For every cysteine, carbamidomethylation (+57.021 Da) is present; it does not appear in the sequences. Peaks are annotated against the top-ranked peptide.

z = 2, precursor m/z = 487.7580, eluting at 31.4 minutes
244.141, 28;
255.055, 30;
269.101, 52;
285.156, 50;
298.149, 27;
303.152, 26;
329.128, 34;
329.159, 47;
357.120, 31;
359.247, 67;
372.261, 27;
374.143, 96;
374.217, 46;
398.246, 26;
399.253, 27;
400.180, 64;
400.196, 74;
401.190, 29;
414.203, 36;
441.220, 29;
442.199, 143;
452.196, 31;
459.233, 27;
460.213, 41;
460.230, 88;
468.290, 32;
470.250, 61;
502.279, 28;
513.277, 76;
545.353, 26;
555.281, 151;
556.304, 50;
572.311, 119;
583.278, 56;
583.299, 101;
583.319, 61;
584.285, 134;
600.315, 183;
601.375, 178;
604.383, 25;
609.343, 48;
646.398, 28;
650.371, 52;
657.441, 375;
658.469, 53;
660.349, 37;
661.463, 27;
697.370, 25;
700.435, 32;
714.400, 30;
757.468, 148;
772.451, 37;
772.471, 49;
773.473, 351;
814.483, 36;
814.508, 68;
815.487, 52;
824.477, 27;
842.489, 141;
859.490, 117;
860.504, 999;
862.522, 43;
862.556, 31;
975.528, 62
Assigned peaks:
- 359.247: y3+
- 601.375: y5+
- 700.435: y6+
- 757.468: y7+
- 814.483: y8+
- 374.143: b4+
Call: CGGVLEAIR
P(correct): 90%
Other candidates: none close
Mods: only the fixed ones
Theoretical neutral mass: 973.5015 Da
Precursor mass error: -0.1 ppm
Explained intensity: 10%
Backbone bonds with an ion: 5 of 8
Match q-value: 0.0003
Measured neutral mass: 973.501 Da
Residues the ladder does not order: L5-E6, A7-R9

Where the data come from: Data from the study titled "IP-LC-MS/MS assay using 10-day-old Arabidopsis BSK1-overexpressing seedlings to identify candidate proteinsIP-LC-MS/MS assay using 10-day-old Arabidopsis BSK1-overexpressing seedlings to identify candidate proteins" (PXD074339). This sample is of Arabidopsis thaliana origin. The sample: material: seedlings; time: 10 days; extract: anti-GFP immunoprecipitation. Proteolytic enzyme: trypsin. The spectra come from timsTOF Pro, and fragmentation was by CID.